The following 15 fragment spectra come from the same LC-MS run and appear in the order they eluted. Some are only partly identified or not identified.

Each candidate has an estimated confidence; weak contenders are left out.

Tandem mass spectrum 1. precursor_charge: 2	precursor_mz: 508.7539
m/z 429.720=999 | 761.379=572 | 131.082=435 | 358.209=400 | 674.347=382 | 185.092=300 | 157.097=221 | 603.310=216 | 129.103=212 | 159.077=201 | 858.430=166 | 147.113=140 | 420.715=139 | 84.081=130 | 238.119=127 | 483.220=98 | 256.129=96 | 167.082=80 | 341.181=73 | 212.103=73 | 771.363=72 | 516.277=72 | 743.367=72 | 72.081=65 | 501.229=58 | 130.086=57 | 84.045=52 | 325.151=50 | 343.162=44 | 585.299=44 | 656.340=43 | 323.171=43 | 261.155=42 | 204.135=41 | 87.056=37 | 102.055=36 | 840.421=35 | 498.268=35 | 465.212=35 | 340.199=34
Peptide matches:
  SAPSASGTPNK 0.99
Theoretical neutral mass: 1015.4934 Da
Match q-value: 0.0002
Source protein: Caldesmon 1 (Cald1, E9QA15)
Protein positions: 698-708
Identified fragments: 147.113 y1, 261.155 y2, 358.209 y3, 516.277 y5, 603.310 y6, 674.347 y7, 761.379 y8, 858.430 y9, 429.720 y9^2, 159.077 b2, 256.129 b3, 343.162 b4, 501.229 b6, 129.103 y1-H2O, 130.086 y1-NH3, 340.199 y3-H2O, 341.181 y3-NH3, 498.268 y5-H2O, 585.299 y6-H2O, 656.340 y7-H2O, 743.367 y8-H2O, 840.421 y9-H2O, 420.715 y9-H2O^2, 238.119 b3-H2O, 325.151 b4-H2O, 483.220 b6-H2O, 131.082 a2, 157.097 int(PS-CO), 167.082 int(PS-H2O), 185.092 int(PS), 212.103 int(PN), 84.081 imm(K-NH3), 87.056 imm(N)

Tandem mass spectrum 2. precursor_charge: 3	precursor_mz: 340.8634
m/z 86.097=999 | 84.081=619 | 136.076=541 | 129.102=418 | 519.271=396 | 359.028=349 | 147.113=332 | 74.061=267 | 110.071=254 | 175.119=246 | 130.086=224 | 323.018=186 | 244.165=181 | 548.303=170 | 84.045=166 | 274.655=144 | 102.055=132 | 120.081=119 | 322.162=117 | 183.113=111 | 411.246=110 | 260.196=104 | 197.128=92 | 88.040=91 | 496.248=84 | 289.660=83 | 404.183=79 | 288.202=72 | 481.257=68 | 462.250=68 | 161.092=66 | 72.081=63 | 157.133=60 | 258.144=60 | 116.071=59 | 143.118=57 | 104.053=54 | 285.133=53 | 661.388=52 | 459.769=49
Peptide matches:
  TSGLIHHVR selected as M+1 0.75
Identified fragments: 175.119 y1, 411.246 y3, 548.303 y4, 274.655 y4^2, 661.388 y5, 459.769 y8^2, 74.061 a1, 161.092 a2, 258.144 int(SGL), 72.081 imm(V), 86.097 imm(L/I), 110.071 imm(H)

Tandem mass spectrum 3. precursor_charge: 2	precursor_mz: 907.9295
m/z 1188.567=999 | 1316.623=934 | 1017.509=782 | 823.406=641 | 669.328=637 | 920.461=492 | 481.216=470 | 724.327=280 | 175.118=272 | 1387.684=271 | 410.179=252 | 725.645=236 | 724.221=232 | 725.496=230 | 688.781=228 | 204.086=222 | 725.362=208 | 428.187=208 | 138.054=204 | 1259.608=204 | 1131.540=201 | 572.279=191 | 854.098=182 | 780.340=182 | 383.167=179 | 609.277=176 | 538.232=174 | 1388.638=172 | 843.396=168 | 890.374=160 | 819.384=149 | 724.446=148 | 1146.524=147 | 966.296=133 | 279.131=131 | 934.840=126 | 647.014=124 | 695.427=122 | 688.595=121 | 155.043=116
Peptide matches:
  AGGGGGAAGAGGGPPPGPPGAGDR 0.90
Theoretical neutral mass: 1813.8456 Da
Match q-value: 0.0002
Source protein: Far upstream element-binding protein 2 (Khsrp, Q3U0V1)
Protein positions: 17-40
Identified fragments: 175.118 y1, 572.279 y6, 669.328 y7, 823.406 y9, 920.461 y10, 1017.509 y11, 1131.540 y13, 1188.567 y14, 1259.608 y15, 1316.623 y16, 1387.684 y17, 428.187 b7, 1146.524 b17, 410.179 b7-H2O, 481.216 b8-H2O, 538.232 b9-H2O, 609.277 b10-H2O, 780.340 b13-H2O

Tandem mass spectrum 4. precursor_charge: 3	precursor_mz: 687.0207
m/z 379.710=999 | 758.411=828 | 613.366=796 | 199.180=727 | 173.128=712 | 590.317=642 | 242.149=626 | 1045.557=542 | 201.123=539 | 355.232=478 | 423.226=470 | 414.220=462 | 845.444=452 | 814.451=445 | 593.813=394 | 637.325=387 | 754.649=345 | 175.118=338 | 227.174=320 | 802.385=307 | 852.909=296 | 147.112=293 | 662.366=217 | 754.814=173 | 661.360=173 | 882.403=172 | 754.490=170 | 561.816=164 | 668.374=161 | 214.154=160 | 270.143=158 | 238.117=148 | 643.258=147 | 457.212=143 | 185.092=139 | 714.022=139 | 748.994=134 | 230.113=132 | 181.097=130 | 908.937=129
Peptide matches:
  LLQTTNN[+0.9840]SPM[+15.9949]NSKPQQIK 0.60
  LLQTTN[+0.9840]NSPM[+15.9949]NSKPQQIK 0.25
Source protein: GTP-binding protein 1 (Gtpbp1, O08582)
Protein positions: 573-590
Identified fragments under the best match: 147.112 y1, 613.366 y5, 593.813 y10^2, 637.325 y11^2, 802.385 y14^2, 852.909 y15^2, 227.174 b2, 355.232 b3, 561.816 y10-CH4SO^2, 199.180 a2

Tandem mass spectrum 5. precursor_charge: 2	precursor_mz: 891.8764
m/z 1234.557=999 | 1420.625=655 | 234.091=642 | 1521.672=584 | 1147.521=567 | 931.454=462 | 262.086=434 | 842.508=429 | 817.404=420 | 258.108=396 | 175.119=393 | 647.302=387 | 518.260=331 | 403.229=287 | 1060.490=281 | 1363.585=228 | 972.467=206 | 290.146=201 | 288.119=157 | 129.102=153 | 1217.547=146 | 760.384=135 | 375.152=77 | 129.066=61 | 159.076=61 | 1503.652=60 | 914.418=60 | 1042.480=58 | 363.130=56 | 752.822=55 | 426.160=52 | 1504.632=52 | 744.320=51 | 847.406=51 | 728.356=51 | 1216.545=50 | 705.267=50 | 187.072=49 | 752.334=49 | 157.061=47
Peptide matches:
  SC[+71.0371]TGESSENGLEDIDR 0.70
Identified fragments: 175.119 y1, 290.146 y2, 403.229 y3, 518.260 y4, 647.302 y5, 760.384 y6, 817.404 y7, 931.454 y8, 1060.490 y9, 1147.521 y10, 1234.557 y11, 1363.585 y12, 1420.625 y13, 1521.672 y14, 262.086 b2, 363.130 b3, 914.418 y8-NH3, 1042.480 y9-H2O, 1216.545 y11-H2O, 1217.547 y11-NH3, 1503.652 y14-H2O, 1504.632 y14-NH3, 752.334 y14-H2O^2, 752.822 y14-NH3^2, 234.091 a2, 159.076 int(TG), 187.072 int(GE), 288.119 int(TGE), 375.152 int(TGES)

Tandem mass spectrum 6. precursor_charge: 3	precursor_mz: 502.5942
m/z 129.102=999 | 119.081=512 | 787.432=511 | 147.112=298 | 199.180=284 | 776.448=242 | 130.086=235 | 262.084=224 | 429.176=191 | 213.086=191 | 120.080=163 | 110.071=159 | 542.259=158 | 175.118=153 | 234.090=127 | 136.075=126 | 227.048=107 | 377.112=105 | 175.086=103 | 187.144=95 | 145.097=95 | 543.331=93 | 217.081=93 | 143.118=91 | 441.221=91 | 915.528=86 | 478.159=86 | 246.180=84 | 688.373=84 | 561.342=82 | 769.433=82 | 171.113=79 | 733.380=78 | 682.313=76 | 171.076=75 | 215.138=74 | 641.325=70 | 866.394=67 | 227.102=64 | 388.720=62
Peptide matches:
  TC[+57.0215]TDIKPEW[+15.9949]LVK 0.75
Identified fragments: 147.112 y1, 246.180 y2, 561.342 y4, 787.432 y6, 915.528 y7, 262.084 b2, 478.159 b4, 129.102 y1-H2O, 130.086 y1-NH3, 543.331 y4-H2O, 234.090 a2, 377.112 int(C[+57.0215]TD), 429.176 int(PEW[+15.9949]), 542.259 int(PEW[+15.9949]L), 641.325 int(PEW[+15.9949]LV)

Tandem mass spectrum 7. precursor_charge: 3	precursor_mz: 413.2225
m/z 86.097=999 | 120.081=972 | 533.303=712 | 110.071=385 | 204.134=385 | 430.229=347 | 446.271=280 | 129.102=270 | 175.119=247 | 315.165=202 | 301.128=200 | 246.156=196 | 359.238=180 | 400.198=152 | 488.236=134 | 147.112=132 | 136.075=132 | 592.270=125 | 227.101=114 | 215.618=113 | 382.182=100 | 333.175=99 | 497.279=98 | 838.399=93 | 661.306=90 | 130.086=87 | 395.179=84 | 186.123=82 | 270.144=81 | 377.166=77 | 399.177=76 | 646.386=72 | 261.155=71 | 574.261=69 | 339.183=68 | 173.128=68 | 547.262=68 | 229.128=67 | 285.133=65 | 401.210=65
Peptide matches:
  KDW[+3.9949]SALSSLAR 0.85
Theoretical neutral mass: 1236.6463 Da
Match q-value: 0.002
Source protein: Ladinin-1 (Lad1, P57016)
Protein positions: 6-16
Identified fragments: 175.119 y1, 246.156 y2, 359.238 y3, 446.271 y4, 533.303 y5, 646.386 y6, 592.270 b5, 229.128 y2-NH3, 227.101 b2-NH3, 574.261 b5-H2O, 86.097 imm(L/I)

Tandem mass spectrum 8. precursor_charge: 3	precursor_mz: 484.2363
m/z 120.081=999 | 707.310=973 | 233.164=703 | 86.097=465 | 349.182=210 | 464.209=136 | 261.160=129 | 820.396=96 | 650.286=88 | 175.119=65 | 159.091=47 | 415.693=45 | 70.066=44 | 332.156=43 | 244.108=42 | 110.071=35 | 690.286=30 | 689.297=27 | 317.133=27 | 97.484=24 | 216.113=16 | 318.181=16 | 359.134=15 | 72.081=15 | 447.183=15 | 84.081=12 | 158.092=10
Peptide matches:
  LINSSDDLQDSSR selected as M+1 0.75
Identified fragments: 175.119 y1, 349.182 y3, 464.209 y4, 820.396 y7, 158.092 y1-NH3, 332.156 y3-NH3, 447.183 y4-NH3, 86.097 imm(L/I)

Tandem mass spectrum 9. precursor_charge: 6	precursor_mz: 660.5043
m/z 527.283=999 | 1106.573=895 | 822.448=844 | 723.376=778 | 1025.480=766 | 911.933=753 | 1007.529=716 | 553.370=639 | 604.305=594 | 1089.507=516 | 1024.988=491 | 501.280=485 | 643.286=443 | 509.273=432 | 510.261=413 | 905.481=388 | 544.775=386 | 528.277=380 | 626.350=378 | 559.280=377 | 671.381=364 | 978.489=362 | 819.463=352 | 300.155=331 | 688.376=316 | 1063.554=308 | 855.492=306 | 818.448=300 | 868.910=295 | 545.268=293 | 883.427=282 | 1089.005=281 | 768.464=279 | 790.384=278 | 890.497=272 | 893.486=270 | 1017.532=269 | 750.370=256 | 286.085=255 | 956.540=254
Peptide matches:
  QVVEAVQAPVQERPEAEEERDSLGPEQTSSQPLVPK selected as M+1 0.60
Identified fragments: 553.370 y5, 768.464 y7, 855.492 y8, 956.540 y9, 527.283 b5, 626.350 b6, 509.273 b5-H2O, 300.155 int(VEA)

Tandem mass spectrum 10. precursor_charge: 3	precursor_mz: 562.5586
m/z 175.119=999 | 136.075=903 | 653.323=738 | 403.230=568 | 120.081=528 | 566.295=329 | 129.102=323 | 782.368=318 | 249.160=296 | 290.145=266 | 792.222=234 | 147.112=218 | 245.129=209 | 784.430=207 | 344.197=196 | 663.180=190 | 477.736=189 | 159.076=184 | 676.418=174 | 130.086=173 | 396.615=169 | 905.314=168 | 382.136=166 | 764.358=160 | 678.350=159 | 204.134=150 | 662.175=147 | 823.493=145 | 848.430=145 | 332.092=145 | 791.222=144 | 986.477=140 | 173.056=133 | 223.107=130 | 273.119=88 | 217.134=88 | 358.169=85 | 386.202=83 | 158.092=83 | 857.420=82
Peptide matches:
  DEHVQELESYIDR + an iron(III) ion in place of three protons (+52.911 Da) (site open) 0.90
Source protein: Rab11 family-interacting protein 5 (Rab11fip5, Q8R361)
Protein positions: 612-624
Identified fragments: 175.119 y1, 290.145 y2, 403.230 y3, 566.295 y4, 653.323 y5, 782.368 y6, 662.175 b5, 791.222 b6, 158.092 y1-NH3, 273.119 y2-NH3, 386.202 y3-NH3, 764.358 y6-H2O, 136.075 imm(Y)

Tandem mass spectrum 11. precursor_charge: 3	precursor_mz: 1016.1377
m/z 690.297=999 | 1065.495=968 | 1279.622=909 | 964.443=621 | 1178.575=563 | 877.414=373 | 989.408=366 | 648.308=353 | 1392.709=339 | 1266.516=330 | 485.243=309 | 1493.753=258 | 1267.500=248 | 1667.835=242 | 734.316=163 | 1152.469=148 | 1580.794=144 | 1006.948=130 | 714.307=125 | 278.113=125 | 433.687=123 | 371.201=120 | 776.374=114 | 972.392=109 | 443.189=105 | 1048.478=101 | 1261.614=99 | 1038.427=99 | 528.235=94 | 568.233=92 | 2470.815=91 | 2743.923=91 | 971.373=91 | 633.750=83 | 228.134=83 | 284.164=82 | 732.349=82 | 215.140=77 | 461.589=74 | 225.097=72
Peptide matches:
  TPQNSADC[+71.0371]TYNLSSTLTLTSTQYNSHK 0.70
Identified fragments: 371.201 y3, 485.243 y4, 648.308 y5, 776.374 y6, 877.414 y7, 964.443 y8, 1065.495 y9, 1178.575 y10, 1279.622 y11, 1392.709 y12, 1493.753 y13, 1580.794 y14, 1667.835 y15, 528.235 b5, 714.307 b7, 989.408 b9, 1152.469 b10, 1266.516 b11, 1048.478 y9-NH3, 1261.614 y11-H2O, 971.373 b9-H2O, 215.140 int(TL), 225.097 int(SH), 228.134 int(NL), 278.113 int(YN)

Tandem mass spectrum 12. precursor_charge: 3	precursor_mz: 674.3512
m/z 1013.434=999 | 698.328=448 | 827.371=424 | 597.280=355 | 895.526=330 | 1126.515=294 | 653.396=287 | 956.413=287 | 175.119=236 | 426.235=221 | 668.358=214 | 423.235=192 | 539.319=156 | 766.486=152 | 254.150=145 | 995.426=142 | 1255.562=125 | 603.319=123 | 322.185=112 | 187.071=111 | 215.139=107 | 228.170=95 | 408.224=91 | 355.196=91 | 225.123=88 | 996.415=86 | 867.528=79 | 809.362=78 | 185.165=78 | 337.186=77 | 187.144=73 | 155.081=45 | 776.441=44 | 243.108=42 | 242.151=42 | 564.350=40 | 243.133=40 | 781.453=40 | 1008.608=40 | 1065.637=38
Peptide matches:
  KVPGVTAIELGEETC[+71.0371]TFR 0.90
Theoretical neutral mass: 2020.0299 Da
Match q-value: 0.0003
Source protein: RNA-binding protein FXR2 (Fxr2, Q9WVR4)
Protein positions: 256-273
Identified fragments: 175.119 y1, 322.185 y2, 423.235 y3, 597.280 y4, 698.328 y5, 827.371 y6, 956.413 y7, 1013.434 y8, 1126.515 y9, 1255.562 y10, 228.170 b2, 653.396 b7, 766.486 b8, 895.526 b9, 1008.608 b10, 1065.637 b11, 809.362 y6-H2O, 995.426 y8-H2O, 996.415 y8-NH3, 564.350 b6-H2O, 867.528 a9, 155.081 int(PG), 187.071 int(GE), 215.139 int(IE-CO), 225.123 int(IE-H2O), 243.133 int(IE), 254.150 int(VPG), 355.196 int(PGVT), 426.235 int(PGVTA), 539.319 int(PGVTAI)

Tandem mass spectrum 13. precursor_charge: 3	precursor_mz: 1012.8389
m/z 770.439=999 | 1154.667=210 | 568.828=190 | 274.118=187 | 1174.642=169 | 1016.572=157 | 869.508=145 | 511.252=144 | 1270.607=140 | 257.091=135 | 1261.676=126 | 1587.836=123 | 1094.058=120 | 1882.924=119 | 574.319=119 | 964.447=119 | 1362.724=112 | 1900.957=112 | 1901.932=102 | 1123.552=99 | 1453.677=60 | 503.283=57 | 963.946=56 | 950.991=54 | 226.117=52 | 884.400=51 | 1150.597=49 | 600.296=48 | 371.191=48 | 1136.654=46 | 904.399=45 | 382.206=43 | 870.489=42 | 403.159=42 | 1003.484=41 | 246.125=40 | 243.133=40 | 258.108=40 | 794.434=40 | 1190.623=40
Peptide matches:
  AW[+15.9949]EGNYLASKPDTPQTSGTFVPVANELK 0.75
Identified fragments: 503.283 y4, 574.319 y5, 770.439 y7, 869.508 y8, 1016.572 y9, 1174.642 y11, 1261.676 y12, 1362.724 y13, 1587.836 y15, 1900.957 y18, 950.991 y18^2, 1094.058 y21^2, 1150.597 y22^2, 274.118 b2, 403.159 b3, 1882.924 y18-H2O, 246.125 a2, 226.117 int(PQ), 243.133 int(EL), 382.206 int(PVAN), 511.252 int(PVANE)

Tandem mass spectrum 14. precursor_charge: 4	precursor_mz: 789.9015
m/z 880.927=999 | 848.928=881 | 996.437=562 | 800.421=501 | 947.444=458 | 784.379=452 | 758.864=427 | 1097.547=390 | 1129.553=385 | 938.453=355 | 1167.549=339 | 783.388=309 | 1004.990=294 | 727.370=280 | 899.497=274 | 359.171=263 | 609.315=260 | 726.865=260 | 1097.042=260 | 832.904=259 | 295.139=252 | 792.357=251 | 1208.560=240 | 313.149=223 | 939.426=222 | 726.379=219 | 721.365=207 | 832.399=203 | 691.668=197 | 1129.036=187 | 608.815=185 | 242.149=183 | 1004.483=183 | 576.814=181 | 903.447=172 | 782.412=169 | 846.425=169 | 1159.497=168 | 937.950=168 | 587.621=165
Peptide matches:
  NPFLTGLGVPSPTNPFGAGDQGRPTLNQM[+15.9949]R selected as M+1 0.85
Theoretical neutral mass: 3154.5618 Da
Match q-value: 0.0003
Source protein: Epsin-3 (Epn3, Q91W69)
Protein positions: 523-552
Identified fragments: 608.815 y10^2, 758.864 y14^2, 832.399 y15^2, 880.927 y16^2, 587.621 y16^3, 937.950 y17^2, 691.668 y19^3, 1129.036 y21^2, 359.171 b3, 800.421 b8, 899.497 b9, 576.814 y10-CH4SO^2, 726.865 y14-CH4SO^2, 848.928 y16-CH4SO^2, 1097.042 y21-CH4SO^2, 726.379 b7-NH3, 782.412 b8-H2O, 295.139 int(PTN-H2O), 313.149 int(PTN), 609.315 y10^2 M+1, 727.370 y14-CH4SO^2 M+1, 832.904 y15^2 M+1, 938.453 y17^2 M+1, 1097.547 y21-CH4SO^2 M+1

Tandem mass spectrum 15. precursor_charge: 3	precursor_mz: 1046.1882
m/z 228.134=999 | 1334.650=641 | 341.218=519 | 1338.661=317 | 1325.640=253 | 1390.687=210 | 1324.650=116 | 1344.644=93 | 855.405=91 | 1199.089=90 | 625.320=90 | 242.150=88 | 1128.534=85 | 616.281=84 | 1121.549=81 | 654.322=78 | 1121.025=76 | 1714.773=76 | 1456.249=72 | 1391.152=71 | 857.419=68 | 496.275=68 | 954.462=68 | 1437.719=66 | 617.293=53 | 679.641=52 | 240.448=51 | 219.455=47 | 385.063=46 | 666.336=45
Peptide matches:
  NIIQPPSC[+57.0215]VLHYYNVPLC[+71.0371]VTEETFTK 0.40
Identified fragments: 496.275 y4, 625.320 y5, 855.405 y7, 954.462 y8, 1128.534 y9, 1338.661 y11, 1437.719 y12, 1334.650 y22^2, 228.134 b2, 341.218 b3, 1325.640 y22-H2O^2, 242.150 int(IQ)

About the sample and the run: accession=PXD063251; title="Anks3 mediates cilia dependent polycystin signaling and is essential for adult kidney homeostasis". The analysed material came from Mus musculus. Conditions of this sample: strain: Pkd1 flox/flox; Pax8rtTA; TetOCre; material: primary kidney cell culture; extract: anti-Anks3 immunoprecipitate, 75 kDa gel band. Digested with trypsin. Instrument: Q Exactive Plus.